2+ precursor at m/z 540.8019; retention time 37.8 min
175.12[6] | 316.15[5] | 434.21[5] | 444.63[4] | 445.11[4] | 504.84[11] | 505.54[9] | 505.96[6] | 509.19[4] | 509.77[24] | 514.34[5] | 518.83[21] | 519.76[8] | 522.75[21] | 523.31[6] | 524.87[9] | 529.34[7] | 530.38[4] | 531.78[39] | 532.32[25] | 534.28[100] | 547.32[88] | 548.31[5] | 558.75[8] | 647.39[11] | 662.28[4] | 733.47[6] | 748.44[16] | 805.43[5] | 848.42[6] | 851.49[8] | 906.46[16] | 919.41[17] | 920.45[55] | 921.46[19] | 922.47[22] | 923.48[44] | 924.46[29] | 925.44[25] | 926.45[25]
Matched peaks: 175.12 y1 +R; 434.21 y4 +TGT; 547.32 y5 +L; 662.28 y6 +D; 534.28 b2 +[TMTpro]-ND; 647.39 b3 +L; 748.44 b4 +T; 805.43 b5 +G; 906.46 b6 +T; 316.15 y3-NH3; 529.34 y5-H2O; 531.78 p-H2O^2+; 548.31 y5 isotope
Sequences that fit:
* [TMTpro]-NDLTGTR 0.99
Modified residues: a TMTpro tag on the N-terminus
Elemental formula: C38[13C]7H78N12[15N]2O16
Calculated mass: 1079.5896 Da
Mass error: -0.3 ppm
Share of listed intensity explained: 42%
Bonds covered: 6 of 6
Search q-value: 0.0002
Organism: Streptomyces formicae
Stretches of unproven order: none

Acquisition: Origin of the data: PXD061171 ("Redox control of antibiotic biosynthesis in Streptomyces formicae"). Sample source (organism): Streptomyces formicae. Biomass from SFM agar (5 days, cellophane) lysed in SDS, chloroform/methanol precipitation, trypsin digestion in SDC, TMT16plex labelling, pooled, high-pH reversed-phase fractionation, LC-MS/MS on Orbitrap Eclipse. Conditions of this sample: material: whole-cell biomass; medium: SFM agar; time: 5 days growth. Cleaved with trypsin. The measurements used Orbitrap Eclipse as the mass spectrometer and CID for fragmentation. Expect fragment mass errors of up to 0.5 m/z.